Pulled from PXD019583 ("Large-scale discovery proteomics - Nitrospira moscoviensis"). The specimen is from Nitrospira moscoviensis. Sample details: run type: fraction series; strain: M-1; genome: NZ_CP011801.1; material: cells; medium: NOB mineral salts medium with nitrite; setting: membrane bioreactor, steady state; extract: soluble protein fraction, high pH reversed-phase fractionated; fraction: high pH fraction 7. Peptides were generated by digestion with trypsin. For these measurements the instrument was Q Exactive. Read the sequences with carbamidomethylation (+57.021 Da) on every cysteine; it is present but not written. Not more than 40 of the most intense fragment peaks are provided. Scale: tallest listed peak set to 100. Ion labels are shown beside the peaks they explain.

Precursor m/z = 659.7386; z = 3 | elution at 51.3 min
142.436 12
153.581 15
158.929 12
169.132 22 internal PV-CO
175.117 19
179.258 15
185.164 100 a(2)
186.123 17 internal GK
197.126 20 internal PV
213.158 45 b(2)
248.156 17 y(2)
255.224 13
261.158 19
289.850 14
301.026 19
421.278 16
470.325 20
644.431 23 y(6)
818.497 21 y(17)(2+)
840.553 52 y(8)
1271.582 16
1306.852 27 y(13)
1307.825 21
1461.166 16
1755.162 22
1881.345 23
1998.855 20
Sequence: VLESGGKPALGKPVLLGITK
Reliability: good, 90%
Mass error: -4.8 ppm
Bonds covered: 6 of 19
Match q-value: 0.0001
From protein: DNA-directed RNA polymerase subunit beta' (rpoC, A0A0K2G9J9)
Location: 1281-1300
Species: Nitrospira moscoviensis
Neutral mass: 1976.194 Da